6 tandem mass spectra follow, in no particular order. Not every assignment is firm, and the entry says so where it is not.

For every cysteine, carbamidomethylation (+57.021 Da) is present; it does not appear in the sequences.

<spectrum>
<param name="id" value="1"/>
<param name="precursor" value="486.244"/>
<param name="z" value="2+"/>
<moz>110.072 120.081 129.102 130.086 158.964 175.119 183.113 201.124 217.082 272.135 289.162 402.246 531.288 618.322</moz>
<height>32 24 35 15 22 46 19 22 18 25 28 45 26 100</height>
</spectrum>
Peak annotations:
  175.119 y1
  289.162 y2
  402.246 y3
  531.288 y4
  618.322 y5
  272.135 y2-NH3
  183.113 int IS-H2O
  201.124 int IS
  217.082 int SE
Top candidate: (-17.03)-QEISEINR
Est. probability: 95%
Calculated mass: 970.4720 Da

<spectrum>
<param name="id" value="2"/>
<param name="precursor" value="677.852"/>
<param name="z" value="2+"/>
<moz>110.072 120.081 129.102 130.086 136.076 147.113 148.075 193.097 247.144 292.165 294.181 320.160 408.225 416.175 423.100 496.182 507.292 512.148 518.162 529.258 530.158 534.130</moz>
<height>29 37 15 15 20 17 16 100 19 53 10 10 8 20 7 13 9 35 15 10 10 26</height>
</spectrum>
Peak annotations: no ion series assigned
Top candidate: none found

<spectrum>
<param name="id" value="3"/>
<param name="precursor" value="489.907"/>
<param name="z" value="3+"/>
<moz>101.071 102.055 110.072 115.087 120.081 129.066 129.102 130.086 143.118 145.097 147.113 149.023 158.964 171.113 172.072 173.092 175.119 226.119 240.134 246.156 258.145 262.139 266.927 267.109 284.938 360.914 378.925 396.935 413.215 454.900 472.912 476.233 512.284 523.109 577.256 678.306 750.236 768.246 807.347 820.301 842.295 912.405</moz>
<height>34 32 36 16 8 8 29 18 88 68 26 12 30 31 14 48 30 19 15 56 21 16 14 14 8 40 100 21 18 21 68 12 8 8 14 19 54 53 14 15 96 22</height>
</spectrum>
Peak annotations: no ion series assigned
Top candidate: unidentified

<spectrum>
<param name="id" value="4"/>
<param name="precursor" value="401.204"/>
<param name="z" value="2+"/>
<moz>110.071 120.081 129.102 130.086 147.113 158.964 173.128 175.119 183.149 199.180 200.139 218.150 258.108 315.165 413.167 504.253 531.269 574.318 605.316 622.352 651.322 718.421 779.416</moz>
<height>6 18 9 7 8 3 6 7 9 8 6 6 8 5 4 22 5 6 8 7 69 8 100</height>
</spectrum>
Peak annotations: no ion series assigned
Top candidate: unidentified

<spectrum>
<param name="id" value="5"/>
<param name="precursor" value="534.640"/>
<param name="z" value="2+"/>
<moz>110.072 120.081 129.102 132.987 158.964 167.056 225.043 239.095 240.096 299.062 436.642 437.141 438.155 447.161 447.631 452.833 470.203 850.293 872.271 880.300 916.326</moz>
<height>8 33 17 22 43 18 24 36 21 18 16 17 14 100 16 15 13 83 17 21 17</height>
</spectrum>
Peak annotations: no ion series assigned
Top candidate: unknown

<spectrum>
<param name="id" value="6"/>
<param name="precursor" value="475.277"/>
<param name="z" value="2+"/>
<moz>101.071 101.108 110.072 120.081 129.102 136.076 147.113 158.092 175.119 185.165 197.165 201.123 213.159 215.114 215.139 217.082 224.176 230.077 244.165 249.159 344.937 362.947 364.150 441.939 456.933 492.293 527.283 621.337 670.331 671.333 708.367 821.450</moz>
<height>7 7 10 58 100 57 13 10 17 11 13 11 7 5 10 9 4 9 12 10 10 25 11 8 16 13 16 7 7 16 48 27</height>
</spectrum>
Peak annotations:
  175.119 y1
  492.293 y4
  621.337 y5
  708.367 y6
  821.450 y7
  158.092 y1-NH3
  215.114 y2-NH3
  224.176 b2-H2O
  101.108 a1
  364.150 int SEF
  120.081 imm(F)
Top candidate: KLSEFLGR
Est. probability: 98%
Calculated mass: 948.5393 Da

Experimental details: Source species: Rattus norvegicus. Digested with trypsin.